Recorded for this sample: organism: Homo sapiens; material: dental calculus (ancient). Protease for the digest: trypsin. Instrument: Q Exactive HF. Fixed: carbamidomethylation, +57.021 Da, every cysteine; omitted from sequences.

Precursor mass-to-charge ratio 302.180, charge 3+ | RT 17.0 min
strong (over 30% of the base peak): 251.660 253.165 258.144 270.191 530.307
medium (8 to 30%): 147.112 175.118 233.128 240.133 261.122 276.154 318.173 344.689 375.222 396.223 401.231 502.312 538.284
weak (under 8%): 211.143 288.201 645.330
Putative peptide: LRPYVEK
Match confidence: 99%
Could also be: nothing close
Monoisotopic mass: 903.5178 Da | Intensity explained: 75% | Bonds covered: 6 of 6 | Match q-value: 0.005 | Order not shown by the fragments: none
Fragment matches: y1 (147.112), y2 (276.154), y3 (375.222), y4 (538.284), y5 2+ (318.173), y6 2+ (396.223), b2 (270.191), b4 (530.307), y2-H2O (258.144), b2-NH3 (253.165), b3-H2O 2+ (175.118), a4 (502.312), internal PY-CO (233.128), internal PY (261.122)